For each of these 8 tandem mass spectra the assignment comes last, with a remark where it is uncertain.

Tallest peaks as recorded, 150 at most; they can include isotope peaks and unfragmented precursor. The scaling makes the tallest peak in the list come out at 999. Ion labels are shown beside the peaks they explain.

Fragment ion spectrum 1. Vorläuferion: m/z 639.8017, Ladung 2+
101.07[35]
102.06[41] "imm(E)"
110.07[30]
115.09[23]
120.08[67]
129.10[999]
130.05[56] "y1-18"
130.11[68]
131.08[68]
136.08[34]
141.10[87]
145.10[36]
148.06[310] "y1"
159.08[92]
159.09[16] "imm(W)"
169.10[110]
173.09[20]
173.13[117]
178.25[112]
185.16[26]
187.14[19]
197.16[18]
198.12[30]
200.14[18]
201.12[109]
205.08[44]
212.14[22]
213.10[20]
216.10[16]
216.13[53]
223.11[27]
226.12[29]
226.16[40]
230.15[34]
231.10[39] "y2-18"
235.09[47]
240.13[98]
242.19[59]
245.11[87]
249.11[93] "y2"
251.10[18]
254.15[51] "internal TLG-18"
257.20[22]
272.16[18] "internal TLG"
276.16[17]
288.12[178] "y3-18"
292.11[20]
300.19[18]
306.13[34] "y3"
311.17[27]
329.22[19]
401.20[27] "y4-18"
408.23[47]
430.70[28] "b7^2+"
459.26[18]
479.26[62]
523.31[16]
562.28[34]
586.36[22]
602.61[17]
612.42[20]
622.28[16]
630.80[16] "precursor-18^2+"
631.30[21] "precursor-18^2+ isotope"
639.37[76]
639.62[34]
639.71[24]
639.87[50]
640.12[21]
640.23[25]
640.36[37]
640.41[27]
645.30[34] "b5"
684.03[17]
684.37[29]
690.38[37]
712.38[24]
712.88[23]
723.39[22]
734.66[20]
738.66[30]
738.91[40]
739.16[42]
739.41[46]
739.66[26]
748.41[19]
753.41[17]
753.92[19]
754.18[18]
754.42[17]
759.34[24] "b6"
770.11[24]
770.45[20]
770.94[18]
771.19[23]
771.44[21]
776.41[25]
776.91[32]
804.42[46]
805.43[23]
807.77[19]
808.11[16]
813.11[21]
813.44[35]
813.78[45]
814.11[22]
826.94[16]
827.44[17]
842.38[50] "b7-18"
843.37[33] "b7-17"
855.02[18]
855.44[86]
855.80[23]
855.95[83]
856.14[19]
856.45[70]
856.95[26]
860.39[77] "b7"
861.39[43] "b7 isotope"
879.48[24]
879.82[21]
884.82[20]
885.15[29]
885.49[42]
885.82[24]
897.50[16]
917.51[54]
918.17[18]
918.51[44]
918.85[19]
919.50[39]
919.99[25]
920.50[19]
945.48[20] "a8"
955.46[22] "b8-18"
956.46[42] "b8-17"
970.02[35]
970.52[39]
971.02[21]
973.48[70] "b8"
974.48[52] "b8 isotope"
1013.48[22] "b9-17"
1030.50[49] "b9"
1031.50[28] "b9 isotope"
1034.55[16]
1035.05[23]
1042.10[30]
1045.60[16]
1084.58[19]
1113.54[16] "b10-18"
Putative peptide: KWNTDNTLGTE
Chance of being right: 98%
Elemental formula: C54H83N15O21

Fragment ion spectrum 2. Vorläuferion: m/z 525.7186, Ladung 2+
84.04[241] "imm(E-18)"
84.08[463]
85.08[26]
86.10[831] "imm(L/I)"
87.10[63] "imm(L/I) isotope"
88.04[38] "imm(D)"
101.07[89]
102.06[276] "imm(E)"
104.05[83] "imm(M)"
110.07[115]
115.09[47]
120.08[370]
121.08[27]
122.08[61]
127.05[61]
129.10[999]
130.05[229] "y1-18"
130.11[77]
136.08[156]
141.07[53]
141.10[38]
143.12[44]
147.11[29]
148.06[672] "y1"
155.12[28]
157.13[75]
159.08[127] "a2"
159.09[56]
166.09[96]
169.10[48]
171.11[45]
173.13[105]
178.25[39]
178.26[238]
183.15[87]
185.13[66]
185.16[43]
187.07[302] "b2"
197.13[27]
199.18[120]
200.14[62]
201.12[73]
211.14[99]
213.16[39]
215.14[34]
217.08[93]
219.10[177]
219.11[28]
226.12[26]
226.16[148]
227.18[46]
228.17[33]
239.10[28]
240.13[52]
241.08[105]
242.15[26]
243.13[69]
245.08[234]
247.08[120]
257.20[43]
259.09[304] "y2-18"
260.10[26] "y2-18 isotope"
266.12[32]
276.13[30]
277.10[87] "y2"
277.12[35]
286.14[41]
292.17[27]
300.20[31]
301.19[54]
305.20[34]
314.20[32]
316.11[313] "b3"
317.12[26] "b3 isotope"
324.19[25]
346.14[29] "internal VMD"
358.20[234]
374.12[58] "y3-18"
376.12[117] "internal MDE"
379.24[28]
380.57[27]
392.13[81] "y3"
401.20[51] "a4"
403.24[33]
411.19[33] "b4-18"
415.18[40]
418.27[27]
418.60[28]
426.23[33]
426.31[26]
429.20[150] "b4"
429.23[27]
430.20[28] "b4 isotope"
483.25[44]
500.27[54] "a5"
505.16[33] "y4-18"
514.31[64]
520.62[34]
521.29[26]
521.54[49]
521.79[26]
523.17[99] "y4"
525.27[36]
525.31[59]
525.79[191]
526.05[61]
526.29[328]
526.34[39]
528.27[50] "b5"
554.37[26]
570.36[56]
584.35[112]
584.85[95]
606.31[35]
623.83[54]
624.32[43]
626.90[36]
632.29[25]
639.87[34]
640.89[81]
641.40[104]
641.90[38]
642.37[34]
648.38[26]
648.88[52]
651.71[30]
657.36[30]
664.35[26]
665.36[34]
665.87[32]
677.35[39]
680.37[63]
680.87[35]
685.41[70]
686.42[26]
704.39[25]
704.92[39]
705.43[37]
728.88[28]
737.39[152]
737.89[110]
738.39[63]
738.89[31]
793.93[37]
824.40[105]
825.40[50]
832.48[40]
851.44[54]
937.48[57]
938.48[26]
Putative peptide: GEELVMDEE
Chance of being right: 99%
Elemental formula: C42H67N9O20S | Source protein: Glutamate-rich WD repeat-containing protein 1 (GRWD1, Q9BQ67) | Species: Homo sapiens

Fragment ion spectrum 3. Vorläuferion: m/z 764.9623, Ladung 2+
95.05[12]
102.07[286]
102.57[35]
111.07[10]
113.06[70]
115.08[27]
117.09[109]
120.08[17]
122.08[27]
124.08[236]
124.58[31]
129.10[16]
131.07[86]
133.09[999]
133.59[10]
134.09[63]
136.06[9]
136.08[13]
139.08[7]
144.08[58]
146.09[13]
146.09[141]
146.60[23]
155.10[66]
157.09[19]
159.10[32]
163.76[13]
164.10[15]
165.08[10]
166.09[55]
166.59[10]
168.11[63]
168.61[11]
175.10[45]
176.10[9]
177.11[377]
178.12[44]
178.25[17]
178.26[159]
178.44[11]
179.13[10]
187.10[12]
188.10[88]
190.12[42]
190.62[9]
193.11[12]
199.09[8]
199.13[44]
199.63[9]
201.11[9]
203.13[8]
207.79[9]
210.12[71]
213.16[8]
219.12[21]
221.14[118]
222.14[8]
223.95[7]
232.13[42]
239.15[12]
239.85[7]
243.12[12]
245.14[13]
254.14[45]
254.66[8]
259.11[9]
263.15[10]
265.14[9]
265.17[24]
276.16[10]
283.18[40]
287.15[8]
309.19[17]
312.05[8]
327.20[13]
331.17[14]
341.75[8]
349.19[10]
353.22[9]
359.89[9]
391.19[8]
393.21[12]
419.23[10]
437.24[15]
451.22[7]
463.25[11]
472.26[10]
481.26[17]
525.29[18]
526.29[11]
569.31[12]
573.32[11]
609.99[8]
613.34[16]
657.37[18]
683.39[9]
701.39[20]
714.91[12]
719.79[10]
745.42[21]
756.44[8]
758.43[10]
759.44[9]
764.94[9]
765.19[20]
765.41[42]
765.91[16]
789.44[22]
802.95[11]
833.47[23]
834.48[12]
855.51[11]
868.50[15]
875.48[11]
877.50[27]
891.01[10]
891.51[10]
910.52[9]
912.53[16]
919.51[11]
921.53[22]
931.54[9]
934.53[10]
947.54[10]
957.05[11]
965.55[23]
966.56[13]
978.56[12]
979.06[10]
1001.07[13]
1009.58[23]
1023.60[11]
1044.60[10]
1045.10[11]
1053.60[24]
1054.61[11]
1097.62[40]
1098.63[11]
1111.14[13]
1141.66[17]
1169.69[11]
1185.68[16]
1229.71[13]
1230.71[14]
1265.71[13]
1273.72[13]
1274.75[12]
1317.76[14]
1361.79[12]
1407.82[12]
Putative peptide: not identified

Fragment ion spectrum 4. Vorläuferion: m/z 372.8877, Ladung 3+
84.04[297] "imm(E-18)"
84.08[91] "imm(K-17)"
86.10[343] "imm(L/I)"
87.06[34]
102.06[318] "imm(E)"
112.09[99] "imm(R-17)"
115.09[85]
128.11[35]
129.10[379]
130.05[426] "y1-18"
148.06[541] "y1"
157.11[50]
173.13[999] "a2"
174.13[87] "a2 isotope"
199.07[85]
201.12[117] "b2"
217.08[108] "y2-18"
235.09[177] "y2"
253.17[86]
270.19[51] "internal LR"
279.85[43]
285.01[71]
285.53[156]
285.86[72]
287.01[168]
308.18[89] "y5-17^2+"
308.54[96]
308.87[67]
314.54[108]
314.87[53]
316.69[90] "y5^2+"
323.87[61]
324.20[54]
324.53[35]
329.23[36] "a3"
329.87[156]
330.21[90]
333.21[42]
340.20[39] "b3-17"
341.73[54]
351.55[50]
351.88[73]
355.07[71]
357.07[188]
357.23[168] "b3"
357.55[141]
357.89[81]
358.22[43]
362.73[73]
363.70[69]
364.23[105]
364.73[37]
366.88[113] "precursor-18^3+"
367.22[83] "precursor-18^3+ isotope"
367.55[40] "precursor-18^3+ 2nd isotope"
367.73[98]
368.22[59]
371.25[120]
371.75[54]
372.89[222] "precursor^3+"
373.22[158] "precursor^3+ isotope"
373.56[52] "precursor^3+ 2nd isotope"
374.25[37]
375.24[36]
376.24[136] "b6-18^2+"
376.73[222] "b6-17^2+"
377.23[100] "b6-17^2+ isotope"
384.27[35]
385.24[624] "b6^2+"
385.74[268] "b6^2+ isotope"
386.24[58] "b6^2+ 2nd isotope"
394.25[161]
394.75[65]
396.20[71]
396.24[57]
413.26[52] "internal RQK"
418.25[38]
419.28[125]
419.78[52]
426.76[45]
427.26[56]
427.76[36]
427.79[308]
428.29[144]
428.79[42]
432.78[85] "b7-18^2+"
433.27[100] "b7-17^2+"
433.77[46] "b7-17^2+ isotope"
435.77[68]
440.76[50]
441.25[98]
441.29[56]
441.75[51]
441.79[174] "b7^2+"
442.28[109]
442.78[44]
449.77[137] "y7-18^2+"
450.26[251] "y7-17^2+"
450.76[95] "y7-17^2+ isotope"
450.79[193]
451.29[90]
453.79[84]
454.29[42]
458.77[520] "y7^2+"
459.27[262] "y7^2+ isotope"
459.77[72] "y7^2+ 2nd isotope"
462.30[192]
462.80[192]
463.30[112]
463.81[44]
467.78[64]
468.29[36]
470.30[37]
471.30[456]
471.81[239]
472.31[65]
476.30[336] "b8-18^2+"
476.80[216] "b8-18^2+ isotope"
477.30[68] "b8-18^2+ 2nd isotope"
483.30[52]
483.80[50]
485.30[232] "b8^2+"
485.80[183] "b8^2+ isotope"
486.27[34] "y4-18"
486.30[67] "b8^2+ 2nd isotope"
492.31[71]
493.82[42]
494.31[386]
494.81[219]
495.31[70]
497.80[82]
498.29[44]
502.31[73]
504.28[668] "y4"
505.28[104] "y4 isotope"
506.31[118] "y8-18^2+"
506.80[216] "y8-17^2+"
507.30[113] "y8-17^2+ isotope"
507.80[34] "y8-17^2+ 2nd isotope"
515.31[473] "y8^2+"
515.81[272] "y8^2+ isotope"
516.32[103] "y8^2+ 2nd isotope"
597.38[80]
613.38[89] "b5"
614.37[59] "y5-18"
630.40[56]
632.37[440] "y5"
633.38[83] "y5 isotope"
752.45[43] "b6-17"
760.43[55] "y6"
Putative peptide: SLRQKRLSE
Chance of being right: 99%
Elemental formula: C46H85N17O15 | Source protein: NF-kappa-B-activating protein (NKAP, Q8N5F7) | Species: Homo sapiens

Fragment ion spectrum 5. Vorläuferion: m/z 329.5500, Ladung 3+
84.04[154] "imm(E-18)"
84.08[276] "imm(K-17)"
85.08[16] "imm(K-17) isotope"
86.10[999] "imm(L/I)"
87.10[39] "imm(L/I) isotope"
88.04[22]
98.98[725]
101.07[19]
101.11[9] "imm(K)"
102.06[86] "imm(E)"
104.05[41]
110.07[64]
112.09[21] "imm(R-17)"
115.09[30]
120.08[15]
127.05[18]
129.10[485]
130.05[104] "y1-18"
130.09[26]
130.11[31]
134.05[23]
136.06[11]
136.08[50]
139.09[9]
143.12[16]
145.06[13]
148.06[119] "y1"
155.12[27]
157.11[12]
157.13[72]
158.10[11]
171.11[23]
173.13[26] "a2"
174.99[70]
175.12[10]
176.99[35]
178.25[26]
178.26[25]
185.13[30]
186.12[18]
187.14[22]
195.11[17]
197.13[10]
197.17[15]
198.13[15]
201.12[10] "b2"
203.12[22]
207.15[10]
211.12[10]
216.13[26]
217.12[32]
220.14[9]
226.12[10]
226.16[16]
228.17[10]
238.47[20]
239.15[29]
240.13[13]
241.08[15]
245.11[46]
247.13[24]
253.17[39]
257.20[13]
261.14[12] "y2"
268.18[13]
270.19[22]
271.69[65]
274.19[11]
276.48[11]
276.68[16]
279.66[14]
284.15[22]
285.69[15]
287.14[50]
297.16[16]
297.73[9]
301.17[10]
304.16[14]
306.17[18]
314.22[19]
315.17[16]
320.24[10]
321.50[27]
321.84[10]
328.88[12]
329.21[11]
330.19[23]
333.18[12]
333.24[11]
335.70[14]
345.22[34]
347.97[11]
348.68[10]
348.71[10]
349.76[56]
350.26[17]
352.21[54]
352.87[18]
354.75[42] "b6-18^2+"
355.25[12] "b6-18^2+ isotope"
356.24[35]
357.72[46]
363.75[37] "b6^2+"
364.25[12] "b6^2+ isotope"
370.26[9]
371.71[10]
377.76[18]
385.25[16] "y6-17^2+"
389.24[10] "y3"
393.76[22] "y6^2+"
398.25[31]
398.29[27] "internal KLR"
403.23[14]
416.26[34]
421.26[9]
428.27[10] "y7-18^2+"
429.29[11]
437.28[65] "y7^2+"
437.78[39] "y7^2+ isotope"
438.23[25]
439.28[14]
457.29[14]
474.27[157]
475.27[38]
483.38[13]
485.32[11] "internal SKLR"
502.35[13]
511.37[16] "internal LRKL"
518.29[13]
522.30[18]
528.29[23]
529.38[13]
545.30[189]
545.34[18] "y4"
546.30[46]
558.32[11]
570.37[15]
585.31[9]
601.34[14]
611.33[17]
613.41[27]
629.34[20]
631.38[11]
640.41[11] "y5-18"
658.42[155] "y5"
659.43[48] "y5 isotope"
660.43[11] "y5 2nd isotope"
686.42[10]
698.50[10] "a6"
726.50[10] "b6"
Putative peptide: ISKLRKLE
Chance of being right: 98%
Elemental formula: C44H83N13O12 | Source protein: Splicing factor Cactin (CACTIN, Q8WUQ7) | Species: Homo sapiens

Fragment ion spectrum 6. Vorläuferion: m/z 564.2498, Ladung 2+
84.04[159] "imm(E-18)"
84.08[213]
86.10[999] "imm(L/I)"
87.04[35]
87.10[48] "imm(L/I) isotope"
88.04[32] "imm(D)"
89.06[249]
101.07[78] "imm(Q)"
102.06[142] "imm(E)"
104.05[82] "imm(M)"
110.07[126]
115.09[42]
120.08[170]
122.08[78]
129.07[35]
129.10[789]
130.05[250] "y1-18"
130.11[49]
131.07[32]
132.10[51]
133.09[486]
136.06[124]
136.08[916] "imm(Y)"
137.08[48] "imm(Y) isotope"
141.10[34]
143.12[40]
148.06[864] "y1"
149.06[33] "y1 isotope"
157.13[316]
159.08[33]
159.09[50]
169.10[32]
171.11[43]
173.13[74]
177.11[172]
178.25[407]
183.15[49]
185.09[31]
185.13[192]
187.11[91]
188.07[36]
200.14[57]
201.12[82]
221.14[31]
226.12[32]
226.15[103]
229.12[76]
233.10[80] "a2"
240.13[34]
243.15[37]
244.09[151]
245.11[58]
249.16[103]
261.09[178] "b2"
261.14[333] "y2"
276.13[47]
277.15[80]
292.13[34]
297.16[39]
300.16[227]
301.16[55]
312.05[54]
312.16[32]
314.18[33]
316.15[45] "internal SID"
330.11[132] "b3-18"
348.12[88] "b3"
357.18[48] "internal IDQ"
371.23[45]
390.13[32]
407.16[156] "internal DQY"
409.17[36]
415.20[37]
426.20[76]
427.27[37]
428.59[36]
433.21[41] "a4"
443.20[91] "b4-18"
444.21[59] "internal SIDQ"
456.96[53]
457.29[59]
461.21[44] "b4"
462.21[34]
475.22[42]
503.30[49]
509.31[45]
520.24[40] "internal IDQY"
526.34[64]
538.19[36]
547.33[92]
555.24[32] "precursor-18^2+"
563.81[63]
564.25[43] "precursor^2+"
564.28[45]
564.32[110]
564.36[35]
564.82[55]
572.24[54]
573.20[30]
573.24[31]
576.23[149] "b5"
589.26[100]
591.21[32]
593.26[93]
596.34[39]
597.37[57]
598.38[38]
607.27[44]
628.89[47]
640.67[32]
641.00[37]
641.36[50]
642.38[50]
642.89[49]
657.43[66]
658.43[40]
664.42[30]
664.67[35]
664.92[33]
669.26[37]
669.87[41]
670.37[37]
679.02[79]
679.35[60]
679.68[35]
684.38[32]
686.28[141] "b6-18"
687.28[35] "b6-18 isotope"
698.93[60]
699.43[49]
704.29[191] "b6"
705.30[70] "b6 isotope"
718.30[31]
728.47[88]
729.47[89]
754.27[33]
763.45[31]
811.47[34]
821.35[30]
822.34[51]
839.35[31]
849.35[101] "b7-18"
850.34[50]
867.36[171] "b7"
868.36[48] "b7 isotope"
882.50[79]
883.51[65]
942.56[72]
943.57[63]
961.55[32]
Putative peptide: MESIDQYIE
Chance of being right: 98%
Elemental formula: C48H74N10O19S | Source protein: Nucleolar and spindle-associated protein 1 (NUSAP1, Q9BXS6) | Species: Homo sapiens

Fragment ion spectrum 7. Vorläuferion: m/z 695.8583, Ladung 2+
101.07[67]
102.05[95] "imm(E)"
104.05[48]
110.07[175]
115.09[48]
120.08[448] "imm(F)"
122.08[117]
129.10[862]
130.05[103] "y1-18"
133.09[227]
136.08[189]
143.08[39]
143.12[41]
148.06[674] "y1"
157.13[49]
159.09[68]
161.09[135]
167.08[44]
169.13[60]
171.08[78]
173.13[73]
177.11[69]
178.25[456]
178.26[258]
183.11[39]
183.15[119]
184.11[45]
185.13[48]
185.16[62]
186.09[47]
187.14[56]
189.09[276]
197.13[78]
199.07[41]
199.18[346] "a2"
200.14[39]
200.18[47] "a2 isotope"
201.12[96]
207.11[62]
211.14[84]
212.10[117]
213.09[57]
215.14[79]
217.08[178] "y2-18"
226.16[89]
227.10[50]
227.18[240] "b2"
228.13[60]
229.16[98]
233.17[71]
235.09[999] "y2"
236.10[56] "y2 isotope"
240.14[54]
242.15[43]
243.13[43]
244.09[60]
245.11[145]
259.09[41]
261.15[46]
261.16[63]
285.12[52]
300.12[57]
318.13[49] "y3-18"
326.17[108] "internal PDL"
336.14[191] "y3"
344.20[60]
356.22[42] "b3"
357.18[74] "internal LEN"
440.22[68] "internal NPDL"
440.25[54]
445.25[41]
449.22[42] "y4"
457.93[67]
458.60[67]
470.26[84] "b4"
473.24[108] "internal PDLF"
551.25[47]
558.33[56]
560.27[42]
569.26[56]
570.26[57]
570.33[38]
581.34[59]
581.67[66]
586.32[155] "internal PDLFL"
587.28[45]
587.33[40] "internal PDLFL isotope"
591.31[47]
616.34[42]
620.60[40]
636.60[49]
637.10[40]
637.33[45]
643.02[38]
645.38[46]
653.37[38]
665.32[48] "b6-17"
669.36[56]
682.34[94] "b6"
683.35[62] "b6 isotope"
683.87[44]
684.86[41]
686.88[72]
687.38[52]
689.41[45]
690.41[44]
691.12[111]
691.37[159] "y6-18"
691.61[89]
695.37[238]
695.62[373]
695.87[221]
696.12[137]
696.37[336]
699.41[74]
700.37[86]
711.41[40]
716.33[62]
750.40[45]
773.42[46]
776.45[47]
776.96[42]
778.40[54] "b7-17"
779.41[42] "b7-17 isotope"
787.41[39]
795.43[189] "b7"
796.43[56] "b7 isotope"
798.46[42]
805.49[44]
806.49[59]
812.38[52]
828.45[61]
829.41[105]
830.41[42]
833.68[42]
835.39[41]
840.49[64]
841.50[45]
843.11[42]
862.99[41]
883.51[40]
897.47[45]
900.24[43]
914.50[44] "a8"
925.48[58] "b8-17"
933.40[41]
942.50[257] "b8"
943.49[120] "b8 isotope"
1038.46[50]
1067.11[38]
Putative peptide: ILENPDLFLTSE
Chance of being right: 99%
Elemental formula: C63H99N13O22 | Source protein: Reticulocalbin-2 (RCN2, Q14257) | Species: Homo sapiens

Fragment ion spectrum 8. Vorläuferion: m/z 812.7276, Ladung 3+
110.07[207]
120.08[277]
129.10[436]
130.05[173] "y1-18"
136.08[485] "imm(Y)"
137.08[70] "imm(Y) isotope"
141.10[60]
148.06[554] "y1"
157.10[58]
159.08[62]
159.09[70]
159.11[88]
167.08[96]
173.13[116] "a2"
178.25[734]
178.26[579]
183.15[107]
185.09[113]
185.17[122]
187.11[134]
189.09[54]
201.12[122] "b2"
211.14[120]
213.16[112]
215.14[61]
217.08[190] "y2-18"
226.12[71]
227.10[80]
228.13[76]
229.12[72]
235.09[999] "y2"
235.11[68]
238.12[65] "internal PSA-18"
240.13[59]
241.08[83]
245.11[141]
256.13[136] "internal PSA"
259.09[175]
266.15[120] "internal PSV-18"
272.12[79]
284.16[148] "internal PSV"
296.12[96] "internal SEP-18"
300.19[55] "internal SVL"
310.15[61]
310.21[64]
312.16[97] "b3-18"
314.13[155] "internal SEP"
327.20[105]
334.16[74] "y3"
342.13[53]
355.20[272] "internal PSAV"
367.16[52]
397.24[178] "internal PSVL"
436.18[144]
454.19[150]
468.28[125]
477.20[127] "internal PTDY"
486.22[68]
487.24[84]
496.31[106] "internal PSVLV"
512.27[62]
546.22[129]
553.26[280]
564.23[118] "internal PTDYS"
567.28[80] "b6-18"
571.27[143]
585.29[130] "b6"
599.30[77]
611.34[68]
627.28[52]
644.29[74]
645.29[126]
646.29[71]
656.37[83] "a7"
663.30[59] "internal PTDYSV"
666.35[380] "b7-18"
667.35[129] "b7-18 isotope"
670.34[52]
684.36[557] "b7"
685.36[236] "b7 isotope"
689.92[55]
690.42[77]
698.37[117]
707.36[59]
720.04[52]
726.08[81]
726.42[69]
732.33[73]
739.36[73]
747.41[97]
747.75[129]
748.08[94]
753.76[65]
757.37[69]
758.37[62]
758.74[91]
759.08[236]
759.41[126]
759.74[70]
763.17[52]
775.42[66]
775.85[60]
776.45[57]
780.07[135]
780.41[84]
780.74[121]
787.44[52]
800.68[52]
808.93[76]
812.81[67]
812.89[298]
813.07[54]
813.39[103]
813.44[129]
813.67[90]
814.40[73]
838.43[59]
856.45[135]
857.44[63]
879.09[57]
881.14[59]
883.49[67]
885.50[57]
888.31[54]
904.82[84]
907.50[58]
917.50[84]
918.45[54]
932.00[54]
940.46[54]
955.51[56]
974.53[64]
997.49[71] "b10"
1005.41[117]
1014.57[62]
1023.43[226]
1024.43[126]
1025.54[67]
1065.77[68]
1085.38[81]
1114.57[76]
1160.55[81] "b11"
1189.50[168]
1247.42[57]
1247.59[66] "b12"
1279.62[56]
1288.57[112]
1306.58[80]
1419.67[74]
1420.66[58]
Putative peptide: ISEPSAVPTDYSVSASDPSVLVSE
Chance of being right: 90%
Elemental formula: C105H166N24O42 | Source protein: Protein SON (SON, P18583) | Species: Homo sapiens

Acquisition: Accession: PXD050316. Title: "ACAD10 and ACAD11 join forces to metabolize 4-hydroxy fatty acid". The sample under study is from Homo sapiens. The sample: material: cell lysate affinity pull-down; extract: anti-HA pull-down. Digestion: Glu-C. Precursors were fragmented using HCD; instrument: Orbitrap Fusion Lumos.